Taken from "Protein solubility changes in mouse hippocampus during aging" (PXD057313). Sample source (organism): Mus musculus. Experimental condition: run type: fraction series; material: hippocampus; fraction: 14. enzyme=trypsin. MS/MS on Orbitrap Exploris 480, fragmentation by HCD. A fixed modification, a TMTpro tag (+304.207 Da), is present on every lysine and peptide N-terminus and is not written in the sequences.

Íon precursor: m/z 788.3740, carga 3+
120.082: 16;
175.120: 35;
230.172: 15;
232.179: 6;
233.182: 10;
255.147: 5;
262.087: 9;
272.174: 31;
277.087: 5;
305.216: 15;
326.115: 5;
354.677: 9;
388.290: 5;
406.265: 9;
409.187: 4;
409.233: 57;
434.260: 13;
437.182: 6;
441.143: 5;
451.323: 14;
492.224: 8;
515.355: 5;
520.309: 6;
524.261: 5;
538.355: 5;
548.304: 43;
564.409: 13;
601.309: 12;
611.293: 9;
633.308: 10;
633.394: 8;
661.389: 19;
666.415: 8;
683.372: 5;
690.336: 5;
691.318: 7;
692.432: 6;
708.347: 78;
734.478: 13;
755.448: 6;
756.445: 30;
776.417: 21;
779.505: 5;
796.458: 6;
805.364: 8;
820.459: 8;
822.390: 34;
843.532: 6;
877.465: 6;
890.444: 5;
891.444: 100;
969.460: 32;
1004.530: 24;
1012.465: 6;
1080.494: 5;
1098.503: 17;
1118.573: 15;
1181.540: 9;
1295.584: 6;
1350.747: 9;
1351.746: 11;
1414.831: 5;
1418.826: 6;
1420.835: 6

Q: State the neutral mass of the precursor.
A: 2362.100 Da, which is the difference m/z − 1.00728 multiplied by 3.

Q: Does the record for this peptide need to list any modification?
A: Yes. On the peptide: oxidation on M8.

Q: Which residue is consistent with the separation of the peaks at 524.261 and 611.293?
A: The interval measures 87.032 and matches serine (S), residue mass 87.032.

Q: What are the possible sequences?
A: {"ENIDDLNM[Oxidation]EFNPSDHPR": "almost certain, 99%"}

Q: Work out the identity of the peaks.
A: 120.082 -> immonium F | 175.120 -> y1 | 255.147 -> y2-17 | 262.087 -> internal NM[Oxidation] | 272.174 -> y2 | 277.087 -> internal M[Oxidation]E | 305.216 -> tag ion | 354.677 -> y6^2+ | 406.265 -> a1 | 409.233 -> y3 | 434.260 -> b1 | 437.182 -> internal PSDH | 520.309 -> a2 | 524.261 -> y4 | 548.304 -> b2 | 611.293 -> y5 | 633.394 -> a3 | 661.389 -> b3 | 690.336 -> y6-18 | 691.318 -> y6-17 | 708.347 -> y6 | 776.417 -> b4 | 805.364 -> y7-17 | 822.390 -> y7 | 891.444 -> b5 | 969.460 -> y8 | 1004.530 -> b6 | 1080.494 -> y9-18 | 1098.503 -> y9 | 1118.573 -> b7 | 1181.540 -> y10-64 | 1295.584 -> y11-64

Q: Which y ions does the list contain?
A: y1, y2, y3, y4, y5, y6, y7, y8 and y9.